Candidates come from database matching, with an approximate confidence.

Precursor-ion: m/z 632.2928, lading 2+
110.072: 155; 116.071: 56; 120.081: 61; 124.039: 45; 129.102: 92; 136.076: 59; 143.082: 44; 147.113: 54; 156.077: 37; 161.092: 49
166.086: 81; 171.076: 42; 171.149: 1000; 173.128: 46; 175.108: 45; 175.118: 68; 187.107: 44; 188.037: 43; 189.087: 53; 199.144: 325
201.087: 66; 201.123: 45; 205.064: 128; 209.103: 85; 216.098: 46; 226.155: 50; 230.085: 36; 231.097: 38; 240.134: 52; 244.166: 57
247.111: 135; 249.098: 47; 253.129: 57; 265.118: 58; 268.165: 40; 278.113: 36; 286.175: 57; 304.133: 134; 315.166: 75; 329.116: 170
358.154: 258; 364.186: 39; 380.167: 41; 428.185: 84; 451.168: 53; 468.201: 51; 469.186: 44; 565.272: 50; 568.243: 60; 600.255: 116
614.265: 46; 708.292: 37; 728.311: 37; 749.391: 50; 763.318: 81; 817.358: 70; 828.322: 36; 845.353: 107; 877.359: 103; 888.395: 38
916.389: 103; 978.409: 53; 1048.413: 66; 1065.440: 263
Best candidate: VVSTNYNQHAM
Posterior probability: 0.99
Formula: C53H82N16O18S; Error: -0.3 ppm; Intensity explained: 54%; Source protein: Neutrophil gelatinase-associated lipocalin (LCN2, P80188); Organism: Homo sapiens; Residues whose order the peaks leave open: N7-Q8, H9-M11
Marked peaks:
a2	171.149
b2	199.144
y9	1065.440
y3	358.154
immonium H	110.072
y5	600.255
y7	877.359
internal-HA	209.103
y6	763.318
y9-NH3	1048.413
immonium Y	136.076
b3	286.175
y8	978.409
internal-ST	189.087
y4-H2O	468.201
internal-ST-CO	161.092
internal-TN	216.098
internal-VS	187.107
y4-NH3	469.186
internal-ST-H2O	171.076
internal-NQH	380.167
b3-H2O	268.165
internal-NY	278.113

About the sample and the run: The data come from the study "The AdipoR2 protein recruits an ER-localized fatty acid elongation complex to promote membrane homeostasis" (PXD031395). The study covers Caenorhabditis elegans and Homo sapiens. Experimental condition: strain: HEK293; material: cells; extract: anti-HA immunoprecipitate; method: Q Exactive HF, HCD. Proteins were subjected to digestion with trypsin. Fragmentation mode: HCD.